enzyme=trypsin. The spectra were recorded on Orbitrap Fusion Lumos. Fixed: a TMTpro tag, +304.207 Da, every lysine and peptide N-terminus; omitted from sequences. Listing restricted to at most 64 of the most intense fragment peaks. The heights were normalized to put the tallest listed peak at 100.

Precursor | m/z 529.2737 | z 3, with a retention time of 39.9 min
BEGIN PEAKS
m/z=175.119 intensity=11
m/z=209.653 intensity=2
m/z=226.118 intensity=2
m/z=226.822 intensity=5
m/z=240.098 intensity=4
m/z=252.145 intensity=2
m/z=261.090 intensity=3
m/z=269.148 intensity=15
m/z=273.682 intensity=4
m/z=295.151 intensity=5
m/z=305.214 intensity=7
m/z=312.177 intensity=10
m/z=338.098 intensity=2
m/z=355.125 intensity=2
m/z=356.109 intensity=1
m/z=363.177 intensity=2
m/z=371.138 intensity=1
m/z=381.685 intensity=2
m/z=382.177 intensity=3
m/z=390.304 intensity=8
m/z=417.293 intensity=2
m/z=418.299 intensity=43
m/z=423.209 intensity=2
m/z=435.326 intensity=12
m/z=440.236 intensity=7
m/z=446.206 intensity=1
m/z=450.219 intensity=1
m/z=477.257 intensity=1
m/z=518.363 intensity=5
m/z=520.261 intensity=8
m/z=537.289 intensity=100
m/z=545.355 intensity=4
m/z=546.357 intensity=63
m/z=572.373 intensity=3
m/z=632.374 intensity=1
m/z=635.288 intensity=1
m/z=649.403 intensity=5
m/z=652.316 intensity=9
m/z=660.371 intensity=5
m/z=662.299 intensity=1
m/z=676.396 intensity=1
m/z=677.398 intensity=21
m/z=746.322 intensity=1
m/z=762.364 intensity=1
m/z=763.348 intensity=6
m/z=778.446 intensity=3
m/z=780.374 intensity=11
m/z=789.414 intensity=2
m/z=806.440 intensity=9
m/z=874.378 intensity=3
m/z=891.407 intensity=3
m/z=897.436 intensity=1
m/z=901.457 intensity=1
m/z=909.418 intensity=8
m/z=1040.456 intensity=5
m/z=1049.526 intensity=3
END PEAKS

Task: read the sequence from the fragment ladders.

The precursor sits at m/z 529.2737 with charge 3+, so the neutral mass is 1584.799 Da.

The y series goes from the C-terminus, and its starting value is water plus a proton (19.018):
y1 175.119: +156.101 = R
y2 312.177: +137.058 = H
y3 440.236: +128.059 = Q
y4 537.289: +97.053 = P
y5 652.316: +115.027 = D
y6 780.374: +128.058 = Q
y7 909.418: +129.044 = E
y8 1040.456: +131.038 = M
From the final y ion to the whole peptide (MH+): 545.35 = maybe L/I + Q, after taking off the terminal +304.21; order not shown

The b ions, taken from the N-terminus, build up from a proton (1.007):
b1 418.299: +417.292 = L/I with the terminal +304.21
b2 546.357: +128.058 = Q
b3 677.398: +131.041 = M
b4 806.440: +129.042 = E
b6 1049.526: +243.086 = maybe D + Q, or E + N, or G + W; order not shown

We match the spectrum to LQMEQDPQHR, calculated mass 1584.800 Da. These steps cannot tell L from I.

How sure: very strong, 99%
Annotated peaks: 175.119 is y1, 312.177 is y2, 440.236 is y3, 537.289 is y4, 269.148 is y4 2+, 652.316 is y5, 780.374 is y6, 909.418 is y7, 1040.456 is y8, 418.299 is b1, 546.357 is b2, 677.398 is b3, 806.440 is b4, 1049.526 is b6, 295.151 is y2-NH3, 423.209 is y3-NH3, 520.261 is y4-NH3, 635.288 is y5-NH3, 762.364 is y6-H2O, 763.348 is y6-NH3, 381.685 is y6-H2O 2+, 382.177 is y6-NH3 2+, 891.407 is y7-H2O, 446.206 is y7-H2O 2+, 660.371 is b3-NH3, 789.414 is b4-NH3, 390.304 is a1, 518.363 is a2, 649.403 is a3, 778.446 is a4, 226.118 is internal-PQ, 261.090 is internal-ME, 363.177 is internal-PQH, 305.214 is whole tag